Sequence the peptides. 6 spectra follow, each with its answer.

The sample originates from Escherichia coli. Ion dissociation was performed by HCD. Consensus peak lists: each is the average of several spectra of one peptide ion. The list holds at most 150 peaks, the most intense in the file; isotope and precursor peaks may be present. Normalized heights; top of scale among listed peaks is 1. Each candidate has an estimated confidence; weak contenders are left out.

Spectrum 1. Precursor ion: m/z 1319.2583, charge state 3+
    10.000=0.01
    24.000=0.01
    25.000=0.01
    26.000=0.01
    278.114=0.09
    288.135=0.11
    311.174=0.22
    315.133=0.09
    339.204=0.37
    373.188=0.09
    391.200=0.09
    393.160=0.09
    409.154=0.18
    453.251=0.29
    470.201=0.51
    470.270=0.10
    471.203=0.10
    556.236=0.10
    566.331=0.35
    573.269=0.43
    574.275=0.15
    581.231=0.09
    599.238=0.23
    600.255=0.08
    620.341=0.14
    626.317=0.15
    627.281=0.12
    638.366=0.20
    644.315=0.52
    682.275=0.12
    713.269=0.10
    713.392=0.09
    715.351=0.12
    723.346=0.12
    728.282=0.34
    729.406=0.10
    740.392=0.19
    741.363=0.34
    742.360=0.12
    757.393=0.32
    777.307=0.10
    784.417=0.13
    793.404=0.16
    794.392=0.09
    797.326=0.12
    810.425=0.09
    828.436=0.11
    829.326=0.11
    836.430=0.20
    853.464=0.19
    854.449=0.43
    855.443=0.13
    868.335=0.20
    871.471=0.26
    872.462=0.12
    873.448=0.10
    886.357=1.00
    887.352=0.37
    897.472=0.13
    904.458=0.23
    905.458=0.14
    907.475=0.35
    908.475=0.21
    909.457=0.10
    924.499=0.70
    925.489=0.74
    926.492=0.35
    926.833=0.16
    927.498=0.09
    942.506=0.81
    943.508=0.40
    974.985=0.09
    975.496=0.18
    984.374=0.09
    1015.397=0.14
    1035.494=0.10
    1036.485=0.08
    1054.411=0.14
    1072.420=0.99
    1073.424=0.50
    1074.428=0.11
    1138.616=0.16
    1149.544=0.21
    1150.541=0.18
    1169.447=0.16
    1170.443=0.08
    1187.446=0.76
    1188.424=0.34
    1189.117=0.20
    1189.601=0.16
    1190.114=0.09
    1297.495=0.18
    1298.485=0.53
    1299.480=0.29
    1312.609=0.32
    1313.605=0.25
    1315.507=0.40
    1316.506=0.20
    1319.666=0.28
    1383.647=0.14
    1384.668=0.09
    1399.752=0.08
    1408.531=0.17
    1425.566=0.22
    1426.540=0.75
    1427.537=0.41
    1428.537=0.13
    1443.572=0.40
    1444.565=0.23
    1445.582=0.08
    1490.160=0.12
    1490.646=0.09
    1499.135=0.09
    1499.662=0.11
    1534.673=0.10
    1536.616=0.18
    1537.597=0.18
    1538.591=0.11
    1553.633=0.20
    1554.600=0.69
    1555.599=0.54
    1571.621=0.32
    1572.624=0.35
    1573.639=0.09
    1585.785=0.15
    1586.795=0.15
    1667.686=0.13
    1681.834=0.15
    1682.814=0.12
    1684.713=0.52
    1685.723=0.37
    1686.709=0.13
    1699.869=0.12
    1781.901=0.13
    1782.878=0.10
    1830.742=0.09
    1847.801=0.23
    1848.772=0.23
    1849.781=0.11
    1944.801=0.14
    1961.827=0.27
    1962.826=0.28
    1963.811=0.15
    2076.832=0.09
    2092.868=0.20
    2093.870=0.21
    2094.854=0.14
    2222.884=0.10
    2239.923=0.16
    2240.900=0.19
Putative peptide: GTFPQLNLAPVN[Deamidated]FDALFM[Oxidation]N[Deamidated]YLQQQDGEGTEEHQDA (firm)
Formula: C173H251N43O62S
Bonds covered: 17 of 34
Fragment ions: b3-H2O = 288.135; y3-H2O = 315.133; internal PQL = 339.204; internal FPQ = 373.188; internal PQLN = 453.251; y4 = 470.201; y4+i = 471.203; internal PQLNL = 566.331; y5-H2O = 581.231; y5 = 599.238; y13-H2O^2 = 713.269; y6 = 728.282; b7-NH3 = 741.363; b7-NH3+i = 742.360; y14-H2O^2 = 777.307; y7 = 829.326; b8-H2O = 853.464; b8-NH3 = 854.449; b8-NH3+i = 855.443; y8-H2O = 868.335; b8 = 871.471; b8+i = 872.462; y8 = 886.357; y8+i = 887.352; b9-H2O = 924.499; b9-NH3 = 925.489; b9-NH3+i = 926.492; b9-NH3+2i = 927.498; b9 = 942.506; b9+i = 943.508; y9 = 1015.397; y10-H2O = 1054.411; y10 = 1072.420; y10+i = 1073.424; y10+2i = 1074.428; b11 = 1138.616; y11-H2O = 1169.447; y11-H2O+i = 1170.443; y11 = 1187.446; y12-H2O = 1297.495; y12-NH3 = 1298.485; y12-NH3+i = 1299.480; y12 = 1315.507; y12+i = 1316.506; y13-H2O = 1425.566; y13-NH3 = 1426.540; y13-NH3+i = 1427.537; y13-NH3+2i = 1428.537; y13 = 1443.572; y13+i = 1444.565; y13+2i = 1445.582; y26-NH3^2 = 1499.135; y14-H2O = 1553.633; y14-NH3 = 1554.600; y14-NH3+i = 1555.599; y14 = 1571.621; y14+i = 1572.624; y14+2i = 1573.639; y15-NH3 = 1667.686; b16-H2O = 1681.834; b16-NH3 = 1682.814; y15 = 1684.713; y15+i = 1685.723; y15+2i = 1686.709; b16 = 1699.869; y16-NH3 = 1830.742; y16 = 1847.801; y17-H2O = 1944.801

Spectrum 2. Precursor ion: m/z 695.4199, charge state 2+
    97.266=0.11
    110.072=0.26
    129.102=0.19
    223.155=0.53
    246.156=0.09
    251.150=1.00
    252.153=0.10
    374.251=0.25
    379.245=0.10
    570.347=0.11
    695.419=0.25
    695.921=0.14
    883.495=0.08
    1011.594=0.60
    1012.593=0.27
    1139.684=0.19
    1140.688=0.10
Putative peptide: HLKPIALAGDARK (good)
Formula: C62H108N20O16
Bonds covered: 3 of 12
Fragment ions: immonium H = 110.072; y1-H2O = 129.102; a2 = 223.155; b2 = 251.150; b2+i = 252.153; y3 = 374.251; b3 = 379.245; y11^2 = 570.347; precursor^2 = 695.419; precursor^2+i = 695.921; y10 = 1011.594; y10+i = 1012.593; y11 = 1139.684; y11+i = 1140.688

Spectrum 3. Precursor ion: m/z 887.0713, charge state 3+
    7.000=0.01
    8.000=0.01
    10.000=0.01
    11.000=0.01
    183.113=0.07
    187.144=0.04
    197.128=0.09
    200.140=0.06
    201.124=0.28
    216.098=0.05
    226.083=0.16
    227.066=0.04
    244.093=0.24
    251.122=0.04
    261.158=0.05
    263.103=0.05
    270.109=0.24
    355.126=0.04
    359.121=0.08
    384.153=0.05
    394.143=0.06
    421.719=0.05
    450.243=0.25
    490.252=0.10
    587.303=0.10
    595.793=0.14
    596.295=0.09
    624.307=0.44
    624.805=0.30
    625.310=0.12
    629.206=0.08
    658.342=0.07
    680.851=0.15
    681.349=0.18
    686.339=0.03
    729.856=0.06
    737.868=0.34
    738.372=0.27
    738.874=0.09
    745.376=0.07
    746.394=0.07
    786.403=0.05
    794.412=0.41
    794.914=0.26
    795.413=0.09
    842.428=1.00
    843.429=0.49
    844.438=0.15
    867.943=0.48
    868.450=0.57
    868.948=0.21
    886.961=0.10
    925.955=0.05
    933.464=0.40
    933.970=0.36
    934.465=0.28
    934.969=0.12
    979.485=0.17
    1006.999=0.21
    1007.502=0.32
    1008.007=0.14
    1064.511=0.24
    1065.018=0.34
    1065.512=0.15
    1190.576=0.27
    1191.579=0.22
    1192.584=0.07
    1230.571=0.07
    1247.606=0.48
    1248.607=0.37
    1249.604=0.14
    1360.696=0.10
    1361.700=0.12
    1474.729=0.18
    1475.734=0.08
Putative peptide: GTEN[Deamidated]EDFMFLNLGPNHPSAHGAFR (firm)
Formula: C117H167N33O37S
Bonds covered: 15 of 23
Fragment ions: internal FL = 261.158; internal DF = 263.103; b3-H2O = 270.109; internal DFM = 394.143; y8^2 = 421.719; y4 = 450.243; y9^2 = 490.252; y5 = 587.303; y11^2 = 595.793; y11^2+i = 596.295; y12^2 = 624.307; y12^2+i = 624.805; y12^2+2i = 625.310; b6-H2O = 629.206; y6 = 658.342; y13^2 = 680.851; y13^2+i = 681.349; y14^2 = 737.868; y14^2+i = 738.372; y14^2+2i = 738.874; y7 = 745.376; y15^2 = 794.412; y15^2+i = 794.914; y15^2+2i = 795.413; y8 = 842.428; y8+i = 843.429; y8+2i = 844.438; y16^2 = 867.943; y16^2+i = 868.450; y16^2+2i = 868.948; y17^2 = 933.464; y17^2+i = 933.970; y17^2+2i = 934.465; y17^2+3i = 934.969; y9 = 979.485; y18^2 = 1006.999; y18^2+i = 1007.502; y18^2+2i = 1008.007; y19^2 = 1064.511; y19^2+i = 1065.018; y19^2+2i = 1065.512; y11 = 1190.576; y11+i = 1191.579; y11+2i = 1192.584; y12-NH3 = 1230.571; y12 = 1247.606; y12+i = 1248.607; y12+2i = 1249.604; y13 = 1360.696; y13+i = 1361.700; y14 = 1474.729; y14+i = 1475.734

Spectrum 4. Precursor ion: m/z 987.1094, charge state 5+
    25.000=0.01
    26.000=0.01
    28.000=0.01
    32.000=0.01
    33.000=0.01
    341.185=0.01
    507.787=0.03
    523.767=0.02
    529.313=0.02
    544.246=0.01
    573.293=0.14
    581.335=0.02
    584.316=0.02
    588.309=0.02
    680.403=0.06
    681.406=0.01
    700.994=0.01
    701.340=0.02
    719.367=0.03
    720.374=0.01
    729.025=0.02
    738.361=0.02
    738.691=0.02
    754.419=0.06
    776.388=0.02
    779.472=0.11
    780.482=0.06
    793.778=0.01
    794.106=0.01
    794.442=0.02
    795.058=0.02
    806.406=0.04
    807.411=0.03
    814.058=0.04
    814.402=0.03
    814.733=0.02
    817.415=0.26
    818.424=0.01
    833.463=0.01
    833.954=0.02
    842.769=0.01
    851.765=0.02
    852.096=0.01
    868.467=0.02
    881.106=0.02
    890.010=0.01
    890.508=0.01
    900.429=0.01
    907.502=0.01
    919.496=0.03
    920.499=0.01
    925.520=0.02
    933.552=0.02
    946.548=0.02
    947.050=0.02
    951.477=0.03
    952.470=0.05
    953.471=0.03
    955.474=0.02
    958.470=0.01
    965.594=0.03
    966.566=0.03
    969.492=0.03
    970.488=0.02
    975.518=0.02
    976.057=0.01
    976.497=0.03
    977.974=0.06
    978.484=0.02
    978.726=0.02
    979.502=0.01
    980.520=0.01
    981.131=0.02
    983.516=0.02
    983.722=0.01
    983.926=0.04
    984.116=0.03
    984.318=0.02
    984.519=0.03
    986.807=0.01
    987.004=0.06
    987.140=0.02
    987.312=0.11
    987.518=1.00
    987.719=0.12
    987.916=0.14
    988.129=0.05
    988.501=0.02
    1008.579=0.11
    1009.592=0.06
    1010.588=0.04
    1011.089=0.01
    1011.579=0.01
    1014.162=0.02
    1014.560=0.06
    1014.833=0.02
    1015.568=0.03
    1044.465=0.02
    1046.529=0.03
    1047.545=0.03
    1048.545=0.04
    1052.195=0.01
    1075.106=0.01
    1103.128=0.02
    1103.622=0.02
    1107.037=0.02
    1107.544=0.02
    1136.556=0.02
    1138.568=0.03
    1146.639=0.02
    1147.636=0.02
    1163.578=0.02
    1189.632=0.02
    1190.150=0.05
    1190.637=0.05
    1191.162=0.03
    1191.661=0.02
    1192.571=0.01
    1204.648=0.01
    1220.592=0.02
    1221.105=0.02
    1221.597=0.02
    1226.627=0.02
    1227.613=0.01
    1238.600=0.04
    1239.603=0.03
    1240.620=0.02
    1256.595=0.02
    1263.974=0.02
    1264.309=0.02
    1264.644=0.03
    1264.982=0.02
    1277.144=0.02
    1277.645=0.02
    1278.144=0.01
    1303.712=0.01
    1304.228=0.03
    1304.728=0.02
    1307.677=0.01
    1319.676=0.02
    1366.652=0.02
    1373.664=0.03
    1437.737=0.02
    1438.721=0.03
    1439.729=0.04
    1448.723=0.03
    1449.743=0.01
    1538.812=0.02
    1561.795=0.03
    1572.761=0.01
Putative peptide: GSQNRDEITKDGFQSNHAGGILGGISSGQQIIAHMALKPTSSITVPGR (good)
Formula: C209H344N66O70S
Bonds covered: 15 of 47
Fragment ions: y10^2 = 507.787; y5 = 529.313; b21^3 = 738.361; b21^3+i = 738.691; y23^3 = 793.778; y23^3+i = 794.106; y23^3+2i = 794.442; b23^3 = 795.058; b24^3 = 814.058; b24^3+i = 814.402; b24^3+2i = 814.733; y16^2 = 833.463; y16^2+i = 833.954; b25^3 = 851.765; b25^3+i = 852.096; y17^2 = 890.010; y17^2+i = 890.508; b8 = 900.429; y18^2 = 946.548; y18^2+i = 947.050; precursor-H2O^5 = 983.516; precursor-NH3^5 = 983.722; precursor-NH3^5+i = 983.926; precursor-NH3^5+2i = 984.116; precursor-NH3^5+3i = 984.318; b30^3 = 1014.162; y10 = 1014.560; y10+i = 1015.568; y21^2 = 1103.128; y21^2+i = 1103.622; b21^2 = 1107.037; b21^2+i = 1107.544; y22^2 = 1146.639; b22^2 = 1163.578; y23^2 = 1190.150; y23^2+i = 1190.637; b24^2 = 1220.592; b24^2+i = 1221.105; b24^2+2i = 1221.597; b37^3 = 1263.974; b37^3+i = 1264.309; b37^3+2i = 1264.644; b37^3+3i = 1264.982; b25^2 = 1277.144; b25^2+i = 1277.645; b25^2+2i = 1278.144; y26^2 = 1303.712; y26^2+i = 1304.228; y26^2+2i = 1304.728; b13 = 1448.723; b13+i = 1449.743

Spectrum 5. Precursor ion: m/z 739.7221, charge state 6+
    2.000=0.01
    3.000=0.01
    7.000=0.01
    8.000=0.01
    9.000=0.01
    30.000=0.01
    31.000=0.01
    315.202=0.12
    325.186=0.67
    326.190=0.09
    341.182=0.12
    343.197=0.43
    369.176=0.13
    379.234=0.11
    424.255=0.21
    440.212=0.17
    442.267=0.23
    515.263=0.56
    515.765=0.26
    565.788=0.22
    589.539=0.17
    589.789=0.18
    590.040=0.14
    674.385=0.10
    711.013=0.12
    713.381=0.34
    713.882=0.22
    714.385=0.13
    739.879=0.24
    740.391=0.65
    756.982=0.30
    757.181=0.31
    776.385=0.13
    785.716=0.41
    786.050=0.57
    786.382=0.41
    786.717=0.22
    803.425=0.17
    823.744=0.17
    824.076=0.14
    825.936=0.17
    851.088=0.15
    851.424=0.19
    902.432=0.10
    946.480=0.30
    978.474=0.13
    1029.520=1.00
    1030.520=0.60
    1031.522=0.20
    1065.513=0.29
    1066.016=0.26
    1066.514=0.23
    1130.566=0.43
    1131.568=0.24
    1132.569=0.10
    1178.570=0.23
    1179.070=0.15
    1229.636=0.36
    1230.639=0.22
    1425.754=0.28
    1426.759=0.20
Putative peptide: GVSVVVLPGDVALKPAPEGATMHWYHAPQPVVTPEEEELRK (good)
Formula: C201H314N52O59S
Bonds covered: 9 of 40
Fragment ions: a4 = 315.202; b4-H2O = 325.186; b4-H2O+i = 326.190; b4 = 343.197; internal PGDV = 369.176; b5-H2O = 424.255; internal PGDVA = 440.212; b5 = 442.267; y8^2 = 515.263; y8^2+i = 515.765; y9^2 = 565.788; y5 = 674.385; y12^2 = 713.381; y12^2+i = 713.882; y12^2+2i = 714.385; y6 = 803.425; y14^2 = 825.936; y8 = 1029.520; y8+i = 1030.520; y8+2i = 1031.522; y9 = 1130.566; y9+i = 1131.568; y9+2i = 1132.569; y10 = 1229.636; y10+i = 1230.639; y12 = 1425.754; y12+i = 1426.759

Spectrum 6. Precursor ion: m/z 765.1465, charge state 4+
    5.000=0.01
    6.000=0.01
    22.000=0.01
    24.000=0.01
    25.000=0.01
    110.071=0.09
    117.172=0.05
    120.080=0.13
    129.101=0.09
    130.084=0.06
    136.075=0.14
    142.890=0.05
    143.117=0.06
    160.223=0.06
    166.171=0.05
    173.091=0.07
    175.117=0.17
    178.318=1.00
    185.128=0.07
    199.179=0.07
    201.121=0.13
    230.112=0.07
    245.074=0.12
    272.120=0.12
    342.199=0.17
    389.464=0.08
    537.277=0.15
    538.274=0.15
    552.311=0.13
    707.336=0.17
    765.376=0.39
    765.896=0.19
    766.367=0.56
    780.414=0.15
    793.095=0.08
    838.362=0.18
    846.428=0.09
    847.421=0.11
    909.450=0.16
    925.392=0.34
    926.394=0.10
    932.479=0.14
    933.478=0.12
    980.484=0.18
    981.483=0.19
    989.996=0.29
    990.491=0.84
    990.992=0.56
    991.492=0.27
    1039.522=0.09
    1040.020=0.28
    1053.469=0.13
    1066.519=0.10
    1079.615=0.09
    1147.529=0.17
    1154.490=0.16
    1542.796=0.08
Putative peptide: HTTVLLDEAVN[Deamidated]GLNIRPDGIYIDGTFGR (good)
Formula: C135H213N37O44
Bonds covered: 9 of 27
Fragment ions: immonium H = 110.071; immonium F = 120.080; immonium Y = 136.075; y1 = 175.117; internal VN[Deamidated]G = 272.120; internal LLD = 342.199; y5 = 537.277; b5 = 552.311; b7 = 780.414; y15^2 = 847.421; b8 = 909.450; y17^2 = 932.479; b9 = 980.484; y18-NH3^2 = 981.483; y18^2 = 989.996; y19^2 = 1039.522; y20-NH3^2 = 1066.519